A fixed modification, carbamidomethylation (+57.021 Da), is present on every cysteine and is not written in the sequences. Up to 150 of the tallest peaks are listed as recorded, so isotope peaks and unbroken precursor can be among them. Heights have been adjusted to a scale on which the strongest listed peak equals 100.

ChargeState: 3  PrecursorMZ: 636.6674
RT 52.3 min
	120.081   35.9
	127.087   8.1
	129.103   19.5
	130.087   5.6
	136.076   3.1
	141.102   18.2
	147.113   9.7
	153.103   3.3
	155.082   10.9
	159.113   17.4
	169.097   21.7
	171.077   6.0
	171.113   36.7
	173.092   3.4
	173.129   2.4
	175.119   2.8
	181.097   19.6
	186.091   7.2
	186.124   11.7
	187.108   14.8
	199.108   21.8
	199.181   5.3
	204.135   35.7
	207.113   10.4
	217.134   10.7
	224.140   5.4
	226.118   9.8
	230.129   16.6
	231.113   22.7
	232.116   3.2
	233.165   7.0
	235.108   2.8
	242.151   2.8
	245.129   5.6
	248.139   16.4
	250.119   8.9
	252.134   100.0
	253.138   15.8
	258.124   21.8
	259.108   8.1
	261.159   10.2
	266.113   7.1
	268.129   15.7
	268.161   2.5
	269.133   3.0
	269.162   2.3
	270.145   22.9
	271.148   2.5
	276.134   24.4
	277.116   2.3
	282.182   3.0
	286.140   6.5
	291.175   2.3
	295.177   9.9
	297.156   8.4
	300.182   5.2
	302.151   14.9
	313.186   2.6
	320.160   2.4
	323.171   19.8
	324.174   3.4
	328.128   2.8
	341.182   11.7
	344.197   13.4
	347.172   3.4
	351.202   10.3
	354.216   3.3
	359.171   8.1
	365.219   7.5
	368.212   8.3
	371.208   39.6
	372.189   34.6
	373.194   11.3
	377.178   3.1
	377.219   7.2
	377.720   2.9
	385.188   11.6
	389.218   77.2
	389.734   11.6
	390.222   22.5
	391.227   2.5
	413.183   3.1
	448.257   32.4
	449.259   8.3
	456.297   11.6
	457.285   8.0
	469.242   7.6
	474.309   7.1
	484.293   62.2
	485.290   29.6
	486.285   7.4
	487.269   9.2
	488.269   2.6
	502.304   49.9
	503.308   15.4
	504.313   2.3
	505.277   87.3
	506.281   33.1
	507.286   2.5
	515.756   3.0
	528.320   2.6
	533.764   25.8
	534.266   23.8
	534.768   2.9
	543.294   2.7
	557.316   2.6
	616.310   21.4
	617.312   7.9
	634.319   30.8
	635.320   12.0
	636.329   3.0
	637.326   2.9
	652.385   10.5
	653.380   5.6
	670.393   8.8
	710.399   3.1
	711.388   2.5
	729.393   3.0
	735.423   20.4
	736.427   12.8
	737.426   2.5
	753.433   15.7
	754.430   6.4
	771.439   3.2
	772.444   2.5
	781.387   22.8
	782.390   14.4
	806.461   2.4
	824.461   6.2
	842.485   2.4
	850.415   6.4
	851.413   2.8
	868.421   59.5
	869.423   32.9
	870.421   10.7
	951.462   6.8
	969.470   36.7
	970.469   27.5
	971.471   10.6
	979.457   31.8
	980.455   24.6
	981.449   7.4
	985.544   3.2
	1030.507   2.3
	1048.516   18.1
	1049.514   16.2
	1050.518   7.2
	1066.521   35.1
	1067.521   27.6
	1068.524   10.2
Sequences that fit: {"QFLLPATAPTSFEGPFGK": "almost certain, 99%"}
PTMs: none
Theoretical neutral mass: 1906.9829 Da
Mass error: -1.3 ppm
Source protein: Arrestin domain-containing protein 1 (ARRDC1, Q8N5I2)
Protein positions: 89-106
Labelled peaks: F immonium (120.081); internal GP-CO (127.087); y1-H2O (129.103); y1-NH3 (130.087); internal PA-CO (141.102); y1 (147.113); internal GP (155.082); internal PA (169.097); internal PT-CO (171.113); internal AT (173.092); internal PT-H2O (181.097); y2-H2O (186.124); y2-NH3 (187.108); internal PT (199.108); y2 (204.135); internal SF-CO (207.113); internal PF-CO (217.134); internal FL-CO (233.165); internal SF (235.108); internal PF (245.129); a2 (248.139); internal PAT-H2O (252.134); internal PAT-H2O 13C (253.138); b2-H2O (258.124); b2-NH3 (259.108); internal FL (261.159); internal PTS-H2O (268.129); internal PTS-H2O 13C (269.133); internal PAT (270.145); internal PAT 13C (271.148); b2 (276.134); internal LPA (282.182); internal PTS (286.140); internal GPF (302.151); internal PATA (341.182); y3 (351.202); internal GPFG (359.171); b3-H2O (371.208); b3-NH3 (372.189); b3-NH3 13C (373.194); b3 (389.218); b3 13C (390.222); b3 13C2 (391.227); y4 (448.257); y4 13C (449.259); a4 (474.309); b4-H2O (484.293); b4 (502.304); b4 13C (503.308); b4 13C2 (504.313); y5 (505.277); y5 13C (506.281); y5 13C2 (507.286); y10(2+) (533.764); y10(2+) 13C (534.266); y10(2+) 13C2 (534.768); y6-H2O (616.310); y6-H2O 13C (617.312); y6 (634.319); y6 13C (635.320); y6 13C2 (636.329); b6-H2O (652.385); b6 (670.393); b7-H2O (753.433); b7-H2O 13C (754.430); b7 (771.439); b7 13C (772.444); y7 (781.387); y7 13C (782.390); b8-H2O (824.461); b8 (842.485); y8-H2O (850.415); y8-H2O 13C (851.413); y8 (868.421); y8 13C (869.423); y8 13C2 (870.421); y9-H2O (951.462); y9 (969.470); y9 13C (970.469); y9 13C2 (971.471); y10-H2O (1048.516); y10-H2O 13C (1049.514); y10-H2O 13C2 (1050.518); y10 (1066.521); y10 13C (1067.521); y10 13C2 (1068.524)

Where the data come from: Organism(s): Homo sapiens. Precursors were fragmented using HCD.